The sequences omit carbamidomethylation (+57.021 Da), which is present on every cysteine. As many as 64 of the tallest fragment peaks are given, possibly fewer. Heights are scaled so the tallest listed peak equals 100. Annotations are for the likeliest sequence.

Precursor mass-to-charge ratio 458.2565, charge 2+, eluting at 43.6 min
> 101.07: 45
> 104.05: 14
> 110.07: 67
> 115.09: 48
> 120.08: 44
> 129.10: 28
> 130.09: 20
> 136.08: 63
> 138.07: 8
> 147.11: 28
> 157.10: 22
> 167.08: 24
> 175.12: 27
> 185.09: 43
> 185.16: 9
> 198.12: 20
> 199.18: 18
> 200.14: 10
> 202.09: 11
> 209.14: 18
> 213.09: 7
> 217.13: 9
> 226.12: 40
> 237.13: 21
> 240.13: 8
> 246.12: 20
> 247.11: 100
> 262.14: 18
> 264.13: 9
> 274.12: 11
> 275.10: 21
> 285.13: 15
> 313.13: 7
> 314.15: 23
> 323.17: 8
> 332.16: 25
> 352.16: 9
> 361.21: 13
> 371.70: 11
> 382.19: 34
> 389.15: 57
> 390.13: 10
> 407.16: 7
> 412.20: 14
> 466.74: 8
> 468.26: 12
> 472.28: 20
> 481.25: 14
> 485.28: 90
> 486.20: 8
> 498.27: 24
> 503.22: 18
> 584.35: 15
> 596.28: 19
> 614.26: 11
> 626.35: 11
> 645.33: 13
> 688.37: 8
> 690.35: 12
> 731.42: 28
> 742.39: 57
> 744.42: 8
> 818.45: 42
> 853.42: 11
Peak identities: 175.12 = y1 +R | 485.28 = y5 | 584.35 = y6 +V | 731.42 = y7 +F | 818.45 = y8 +S | 185.09 = b2 +PS | 332.16 = b3 +F | 468.26 = y5-NH3 | 167.08 = b2-H2O | 314.15 = b3-H2O | 157.10 = a2 | 240.13 = int. PAA | 120.08 = Imm-F
Proposed peptide: PSFVPAAAR 99%
PTMs: none
Elemental formula: C42H66N12O11
Calculated monoisotopic mass: 914.4974 Da
Mass error: +1.1 ppm
Source protein: Regulatory protein, IclR family (Rmet_2600, Q1LK49)
Location: 2-10
Taxon: Cupriavidus metallidurans
Measured neutral mass: 914.498 Da
Stretches of unproven order: P5-A8
Likely also present: QYDPQPFHVDK (3+, m/z 458.55): 147.11 = y1 | 262.14 = y2 | 361.21 = y3 | 407.16 = b3 | 498.27 = y4 | 645.33 = y5 | 742.39 = y6

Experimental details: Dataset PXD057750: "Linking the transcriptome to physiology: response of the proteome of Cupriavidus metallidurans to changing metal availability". Derived from Cupriavidus metallidurans CH34. The sample: medium: Tris-buffered mineral salt medium with sodium gluconate. Enzymatic digestion was performed using trypsin. Instrument: Orbitrap Exploris 480 (fragmentation by HCD).